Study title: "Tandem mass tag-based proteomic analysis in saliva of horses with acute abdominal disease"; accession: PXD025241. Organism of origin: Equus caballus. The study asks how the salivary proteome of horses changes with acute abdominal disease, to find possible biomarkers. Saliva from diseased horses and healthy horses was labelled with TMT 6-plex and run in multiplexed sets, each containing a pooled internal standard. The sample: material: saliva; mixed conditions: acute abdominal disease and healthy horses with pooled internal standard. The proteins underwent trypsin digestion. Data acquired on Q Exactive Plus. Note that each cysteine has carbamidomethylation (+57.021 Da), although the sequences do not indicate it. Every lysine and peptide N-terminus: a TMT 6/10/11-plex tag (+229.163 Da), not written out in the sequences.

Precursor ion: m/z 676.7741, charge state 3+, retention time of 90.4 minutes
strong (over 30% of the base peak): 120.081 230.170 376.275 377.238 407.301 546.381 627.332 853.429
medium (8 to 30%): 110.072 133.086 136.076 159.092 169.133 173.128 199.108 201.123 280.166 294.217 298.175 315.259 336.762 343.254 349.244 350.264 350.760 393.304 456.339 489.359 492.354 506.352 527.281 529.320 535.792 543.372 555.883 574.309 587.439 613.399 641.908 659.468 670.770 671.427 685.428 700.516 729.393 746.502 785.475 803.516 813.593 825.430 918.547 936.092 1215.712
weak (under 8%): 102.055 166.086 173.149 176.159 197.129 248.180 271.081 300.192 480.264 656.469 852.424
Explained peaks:
376.275  y1+
489.359  y2+
546.381  y3+
659.468  y4+
746.502  y5+
803.516  y6+
918.547  y7+
1215.712  y10+
294.217  b1++
700.516  b2+
350.760  b2++
813.593  b3+
407.301  b3++
506.352  b5++
555.883  b6++
613.399  b7++
641.908  b8++
685.428  b9++
670.770  prec-H2O+++
280.166  int PTV-H2O
298.175  int PTV
230.170  intact tag
Rank 1: KILPTVDGSLGLK, high, 99%
Mods: only the fixed ones; Formula: C85[13C]12H169N18[15N]3O24; Bonds covered: 11 of 12; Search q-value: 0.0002; Observed mass: 2027.300 Da; Order taken from the database: P4-T5